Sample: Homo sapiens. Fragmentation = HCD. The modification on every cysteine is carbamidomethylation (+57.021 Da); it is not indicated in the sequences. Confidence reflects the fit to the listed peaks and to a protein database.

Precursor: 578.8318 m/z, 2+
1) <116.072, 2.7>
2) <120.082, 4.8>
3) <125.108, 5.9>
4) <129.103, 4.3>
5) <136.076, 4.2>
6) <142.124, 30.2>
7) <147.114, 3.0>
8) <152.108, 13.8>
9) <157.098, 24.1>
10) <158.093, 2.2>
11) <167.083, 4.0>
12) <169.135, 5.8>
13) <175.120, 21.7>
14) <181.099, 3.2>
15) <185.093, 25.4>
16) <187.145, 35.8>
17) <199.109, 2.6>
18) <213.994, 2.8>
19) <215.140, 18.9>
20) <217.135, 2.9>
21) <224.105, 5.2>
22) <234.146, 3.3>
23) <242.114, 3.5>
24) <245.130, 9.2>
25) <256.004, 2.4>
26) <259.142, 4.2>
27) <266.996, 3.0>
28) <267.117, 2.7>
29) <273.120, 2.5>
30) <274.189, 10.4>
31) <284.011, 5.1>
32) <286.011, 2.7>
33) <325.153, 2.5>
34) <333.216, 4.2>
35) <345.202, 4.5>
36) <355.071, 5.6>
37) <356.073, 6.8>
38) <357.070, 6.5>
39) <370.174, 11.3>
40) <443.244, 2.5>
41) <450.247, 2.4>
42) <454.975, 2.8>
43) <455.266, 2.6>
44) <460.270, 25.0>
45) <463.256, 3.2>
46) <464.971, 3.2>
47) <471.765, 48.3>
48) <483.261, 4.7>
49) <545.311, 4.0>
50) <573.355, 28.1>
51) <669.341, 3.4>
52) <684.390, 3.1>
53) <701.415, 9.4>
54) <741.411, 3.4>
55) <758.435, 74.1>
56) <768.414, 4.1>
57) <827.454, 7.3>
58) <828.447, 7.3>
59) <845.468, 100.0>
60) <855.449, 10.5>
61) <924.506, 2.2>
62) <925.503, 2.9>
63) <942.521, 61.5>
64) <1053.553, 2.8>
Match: LTPSGQLWVR
Posterior probability: 0.99
Chemical formula: C53H85N15O14 | Explained intensity: 76% | From protein: Heat shock protein beta-9 (HSPB9, Q9BQS6) | Position in protein: 119-128 | Organism: Homo sapiens | Stretches of unproven order: L1-T2
Peaks accounted for: 845.47 (y7) | 758.44 (y6) | 942.52 (y8) | 471.77 (y8^2) | 187.15 (a2) | 573.36 (y4) | 185.09 (int(PS)) | 460.27 (y3) | 157.10 (int(PS-28)) | 175.12 (y1) | 215.14 (b2) | 370.17 (int(PSGQ)) | 274.19 (y2) | 701.42 (y5) | 827.45 (y7-18) | 828.45 (y7-17) | 224.11 (int(PSG-18)) | 483.26 (int(PSGQL)) | 167.08 (int(PS-18)) | 242.11 (int(PSG)) | 669.34 (int(PSGQLW)) | 741.41 (y6-17) | 463.26 (y8-17^2) | 181.10 (int(TP-18)) | 684.39 (y5-17) | 925.50 (y8-17) | 199.11 (int(TP)) | 273.12 (int(SGQ)) | 443.24 (y3-17) | 158.09 (y1-17) | 924.51 (y8-18)